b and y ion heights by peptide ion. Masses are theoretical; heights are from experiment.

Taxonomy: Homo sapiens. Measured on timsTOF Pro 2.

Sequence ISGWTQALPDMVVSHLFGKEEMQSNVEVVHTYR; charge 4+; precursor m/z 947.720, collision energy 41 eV
(258.1448 89) (b3)
(338.1823 33) (y2)
(439.2299 38) (y3)
(444.2242 52) (b4)
(452.2378 100) (y7(2+))
(545.2719 60) (b5)
(558.7935 24) (y9(2+))
(576.2889 95) (y4)
(673.3304 14) (b6)
(675.3573 31) (y5)
(744.3675 70) (b7)
(774.4257 23) (y6)
(796.3803 72) (y13(2+))
(857.4516 39) (b8)
(903.4683 30) (y7)
(953.4598 56) (y16(2+))
(1002.5367 55) (y8)
(1026.9940 11) (y17(2+))
(1083.5360 14) (y18(2+))
(1116.5796 75) (y9)
(1195.5815 26) (y20(2+))
(1203.6117 24) (y10)
(1245.1157 11) (y21(2+))
(1331.6703 40) (y11)
(1360.1702 12) (y23(2+))
(1466.2101 28) (y25(2+))
(1622.7996 90) (b15)

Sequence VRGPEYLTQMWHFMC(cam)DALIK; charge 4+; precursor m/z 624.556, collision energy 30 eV
(260.1969 100) (y2)
(313.1983 43) (b3)
(373.2809 11) (y3)
(410.2510 27) (b4)
(444.3181 46) (y4)
(458.7480 24) (b8(2+))
(539.2936 76) (b5)
(559.3450 65) (y5)
(567.7754 46) (y9(2+))
(660.8150 10) (y10(2+))
(702.3569 25) (b6)
(719.3756 34) (y6)
(726.3353 30) (y11(2+))
(790.3646 40) (y12(2+))
(815.4410 15) (b7)
(840.8884 41) (y13(2+))
(850.4161 11) (y7)
(897.4304 51) (y14(2+))
(978.9621 38) (y15(2+))
(997.4846 26) (y8)
(1134.5435 27) (y9)
(1175.5878 48) (b10)
(1320.6228 27) (y10)

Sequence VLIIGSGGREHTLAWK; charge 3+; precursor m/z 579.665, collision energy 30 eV
(213.1598 56) (b2)
(333.1921 42) (y2)
(404.2292 26) (y3)
(517.3133 26) (y4)
(577.8069 85) (y10(2+))
(649.8336 100) (y12(2+))
(706.3757 62) (y13(2+))
(762.9177 39) (y14(2+))
(819.4597 35) (y15(2+))
(1154.6066 11) (y10)
(1298.6600 10) (y12)

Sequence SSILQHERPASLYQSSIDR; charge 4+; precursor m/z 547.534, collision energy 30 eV
(288.1554 33) (b3)
(290.1459 43) (y2)
(401.2395 8) (b4)
(403.2299 36) (y3)
(490.2620 31) (y4)
(491.2536 7) (y8(2+))
(560.2989 20) (b10(2+))
(577.2940 54) (y5)
(603.8149 100) (b11(2+))
(660.3569 32) (b12(2+))
(666.3569 12) (b6)
(705.3526 20) (y6)
(741.8886 19) (b13(2+))
(761.3864 64) (y13(2+))
(795.3995 28) (b7)
(951.5007 20) (b8)
(981.5000 17) (y8)
(1119.5906 7) (b10)
(1206.6226 7) (b11)
(1236.6219 7) (y11)

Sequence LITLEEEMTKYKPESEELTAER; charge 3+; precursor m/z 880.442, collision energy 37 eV
(328.2231 31) (b3)
(441.3072 34) (b4)
(476.2463 43) (y4)
(580.7751 54) (y10(2+))
(589.3304 22) (y5)
(644.8226 64) (y11(2+))
(699.3923 45) (b6)
(718.3730 100) (y6)
(726.3542 45) (y12(2+))
(840.9256 40) (y14(2+))
(847.4156 10) (y7)
(906.4459 85) (y15(2+))
(934.4476 11) (y8)
(959.4754 48) (b8)
(970.9671 12) (y16(2+))
(1035.4884 27) (y17(2+))
(1063.4902 50) (y9)
(1082.5402 42) (b18(2+))
(1100.0098 12) (y18(2+))
(1156.5518 47) (y19(2+))
(1160.5430 55) (y10)
(1207.0756 83) (y20(2+))

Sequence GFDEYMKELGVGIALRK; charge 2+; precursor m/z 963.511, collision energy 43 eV
(320.1241 71) (b3)
(416.2980 22) (y3)
(449.1667 39) (b4)
(487.3351 55) (y4)
(600.4191 55) (y5)
(612.2300 53) (b5)
(657.4406 45) (y6)
(743.2705 98) (b6)
(813.5305 24) (y8)
(926.6146 20) (y9)
(1000.4081 22) (b8)
(1055.6571 82) (y10)
(1113.4921 90) (b9)
(1183.7521 24) (y11)
(1269.5820 20) (b11)
(1439.6875 100) (b13)

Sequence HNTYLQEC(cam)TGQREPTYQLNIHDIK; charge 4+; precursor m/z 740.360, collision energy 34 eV
(260.1969 18) (y2)
(512.2827 100) (y4)
(516.2202 14) (b4)
(625.3668 42) (y5)
(629.3042 29) (b5)
(739.4097 58) (y6)
(809.3574 75) (b13(2+))
(908.4076 51) (b15(2+))
(980.5524 41) (y8)
(1101.5341 64) (y18(2+))
(1204.5051 33) (b10)
(1244.6633 17) (y10)

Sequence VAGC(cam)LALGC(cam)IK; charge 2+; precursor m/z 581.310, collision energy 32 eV
(388.1649 16) (b4)
(477.2490 100) (y4)
(572.2861 41) (b6)
(590.3331 42) (y5)
(661.3702 62) (y6)
(774.4542 40) (y7)
(934.4849 6) (y8)
(991.5063 41) (y9)
(1062.5435 17) (y10)

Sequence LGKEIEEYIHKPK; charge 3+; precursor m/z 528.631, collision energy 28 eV
(244.1656 12) (y2)
(299.2078 29) (b3)
(372.2605 55) (y3)
(428.2504 81) (b4)
(457.7584 36) (y7(2+))
(481.7451 34) (b8(2+))
(509.3195 100) (y4)
(541.3344 50) (b5)
(578.8217 26) (y9(2+))
(622.4035 28) (y5)
(643.3430 28) (y10(2+))
(670.3770 44) (b6)
(735.9012 100) (y12(2+))
(785.4669 12) (y6)
(799.4196 74) (b7)
(962.4829 26) (b8)
(1043.5520 14) (y8)
(1285.6787 69) (y10)

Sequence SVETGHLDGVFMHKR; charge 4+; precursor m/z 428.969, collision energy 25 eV
(303.2139 47) (y2)
(359.6945 71) (y5(2+))
(437.7394 39) (y7(2+))
(440.2728 30) (y3)
(571.3133 26) (y4)
(699.3589 100) (y12(2+))
(718.3817 57) (y5)
(874.4716 14) (y7)

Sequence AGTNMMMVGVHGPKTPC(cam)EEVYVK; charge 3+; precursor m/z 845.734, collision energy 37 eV
(129.0659 39) (b2)
(344.1565 67) (b4)
(409.2445 22) (y3)
(475.1970 43) (b5)
(508.3130 10) (y4)
(512.2444 26) (y8(2+))
(562.7682 34) (y9(2+))
(606.2374 29) (b6)
(675.3421 32) (y11(2+))
(703.8528 20) (y12(2+))
(772.3823 35) (y13(2+))
(821.9165 10) (y14(2+))
(836.3463 25) (b8)
(850.4272 43) (y15(2+))
(899.9614 48) (y16(2+))
(965.4817 67) (y17(2+))
(1023.4816 31) (y8)
(1031.0020 75) (y18(2+))
(1096.5222 65) (y19(2+))
(1124.5293 10) (y9)
(1153.5437 100) (y20(2+))
(1406.6985 9) (y12)

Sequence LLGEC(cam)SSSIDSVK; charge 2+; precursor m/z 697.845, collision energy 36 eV
(227.1754 40) (b2)
(448.2402 39) (y4)
(561.3243 33) (y5)
(648.3563 39) (y6)
(735.3883 100) (y7)
(822.4203 62) (y8)
(982.4510 54) (y9)
(1168.5150 94) (y11)

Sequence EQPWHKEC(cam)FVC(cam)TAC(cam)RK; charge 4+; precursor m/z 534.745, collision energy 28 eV
(258.1085 25) (b2)
(318.1683 86) (y5(2+))
(398.1837 55) (y6(2+))
(463.2446 51) (y3)
(521.2521 67) (y8(2+))
(534.2817 37) (y4)
(548.2375 59) (b8(2+))
(635.3293 58) (y5)
(665.7887 83) (y10(2+))
(729.8362 55) (y11(2+))
(795.3600 100) (y6)
(798.3656 31) (y12(2+))
(894.4284 14) (y7)
(1201.5275 47) (y9)
(1458.6650 25) (y11)